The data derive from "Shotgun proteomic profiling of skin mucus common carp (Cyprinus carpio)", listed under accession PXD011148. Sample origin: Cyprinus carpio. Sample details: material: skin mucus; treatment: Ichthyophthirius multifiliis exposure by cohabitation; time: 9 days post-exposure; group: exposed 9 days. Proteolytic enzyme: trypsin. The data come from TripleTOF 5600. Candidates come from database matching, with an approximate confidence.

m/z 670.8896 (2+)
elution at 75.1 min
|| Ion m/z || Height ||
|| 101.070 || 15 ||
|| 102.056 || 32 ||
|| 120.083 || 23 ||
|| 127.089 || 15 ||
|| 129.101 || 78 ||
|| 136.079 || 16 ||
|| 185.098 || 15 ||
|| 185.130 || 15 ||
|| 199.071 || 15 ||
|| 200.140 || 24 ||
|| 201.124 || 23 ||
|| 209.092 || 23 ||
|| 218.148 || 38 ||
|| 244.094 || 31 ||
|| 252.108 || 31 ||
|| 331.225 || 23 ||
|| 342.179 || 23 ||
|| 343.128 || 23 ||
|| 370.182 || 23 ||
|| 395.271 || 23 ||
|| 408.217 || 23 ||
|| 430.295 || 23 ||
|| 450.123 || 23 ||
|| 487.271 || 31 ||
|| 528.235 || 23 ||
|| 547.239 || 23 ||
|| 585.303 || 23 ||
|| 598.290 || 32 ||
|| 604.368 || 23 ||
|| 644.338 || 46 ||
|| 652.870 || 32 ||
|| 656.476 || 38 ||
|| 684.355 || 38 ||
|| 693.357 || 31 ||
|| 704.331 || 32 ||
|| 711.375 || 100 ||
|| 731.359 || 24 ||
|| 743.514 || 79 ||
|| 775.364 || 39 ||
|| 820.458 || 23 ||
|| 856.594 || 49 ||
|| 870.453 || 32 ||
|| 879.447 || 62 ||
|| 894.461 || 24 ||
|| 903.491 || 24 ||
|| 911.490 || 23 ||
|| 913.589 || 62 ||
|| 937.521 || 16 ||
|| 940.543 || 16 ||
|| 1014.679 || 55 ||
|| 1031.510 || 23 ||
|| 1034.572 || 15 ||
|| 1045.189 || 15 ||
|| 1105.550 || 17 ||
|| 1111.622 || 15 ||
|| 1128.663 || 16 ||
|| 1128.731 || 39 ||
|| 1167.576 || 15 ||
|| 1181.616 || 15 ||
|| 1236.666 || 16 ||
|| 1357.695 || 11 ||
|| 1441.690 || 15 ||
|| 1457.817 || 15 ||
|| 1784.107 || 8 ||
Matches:
  DPNTGLSLLVIAK (high, 90%)
Mods: none
Calculated mass: 1339.7711 Da
Precursor mass error: -4.8 ppm
Share of listed intensity explained: 24%
Neutral mass: 1339.765 Da
Order taken from the database: D1-N3, T4-G5, V10-I11, A12-K13
Peak identities: 200.14 y2-H2O, 201.12 y2-NH3, 218.15 y2, 430.30 y4, 598.29 b6, 604.37 y12-H2O++, 656.48 y6, 743.51 y7, 856.59 y8, 894.46 b9-NH3, 911.49 b9, 1014.68 y10